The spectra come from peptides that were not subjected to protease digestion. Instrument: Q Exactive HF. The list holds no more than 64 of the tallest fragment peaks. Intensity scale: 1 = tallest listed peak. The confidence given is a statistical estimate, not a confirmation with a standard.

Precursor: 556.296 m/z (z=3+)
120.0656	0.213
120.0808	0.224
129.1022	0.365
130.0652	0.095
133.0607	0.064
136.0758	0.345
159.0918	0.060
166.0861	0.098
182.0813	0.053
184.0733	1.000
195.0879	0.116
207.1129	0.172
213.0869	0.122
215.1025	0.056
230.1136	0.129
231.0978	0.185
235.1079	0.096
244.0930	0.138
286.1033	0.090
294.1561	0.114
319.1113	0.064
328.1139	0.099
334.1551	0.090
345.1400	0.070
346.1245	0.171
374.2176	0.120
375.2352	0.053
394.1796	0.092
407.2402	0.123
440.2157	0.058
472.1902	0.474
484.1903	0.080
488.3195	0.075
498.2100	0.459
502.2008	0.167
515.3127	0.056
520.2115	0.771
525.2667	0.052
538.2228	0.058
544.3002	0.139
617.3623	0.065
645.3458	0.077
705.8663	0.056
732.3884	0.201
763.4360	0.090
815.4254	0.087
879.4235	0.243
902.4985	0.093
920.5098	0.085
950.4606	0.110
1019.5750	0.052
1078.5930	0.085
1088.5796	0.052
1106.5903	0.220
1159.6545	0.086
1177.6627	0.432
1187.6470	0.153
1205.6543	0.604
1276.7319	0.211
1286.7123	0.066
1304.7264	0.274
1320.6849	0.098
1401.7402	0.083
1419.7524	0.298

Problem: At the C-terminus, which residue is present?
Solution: That is threonine (T).

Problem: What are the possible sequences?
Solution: HGVLHTKFWVVDQT
Certainty: 99%

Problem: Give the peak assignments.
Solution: 120.0656 -> y(1) +T, 195.0879 -> b(2) +HG, 294.1561 -> b(3) +V, 407.2402 -> b(4) +L, 544.3002 -> b(5) +H, 645.3458 -> b(6) +T, 920.5098 -> b(8) +KF, 1106.5903 -> b(9) +W, 1205.6543 -> b(10) +V, 1304.7264 -> b(11) +V, 1419.7524 -> b(12) +D, 230.1136 -> y(2)-H2O, 231.0978 -> y(2)-NH3, 345.1400 -> y(3)-H2O, 346.1245 -> y(3)-NH3, 902.4985 -> b(8)-H2O, 1088.5796 -> b(9)-H2O, 1187.6470 -> b(10)-H2O, 1286.7123 -> b(11)-H2O, 1401.7402 -> b(12)-H2O, 1078.5930 -> a(9), 1177.6627 -> a(10), 1276.7319 -> a(11), 120.0808 -> imm. F, 159.0918 -> imm. W
Probable second peptide in the scan: YAM[Oxidation]DELRSL, charge 2, m/z 557.27; its peaks: 235.1079 -> b(2), 375.2352 -> y(3), 488.3195 -> y(4), 617.3623 -> y(5), 732.3884 -> y(6), 879.4235 -> y(7), 950.4606 -> y(8)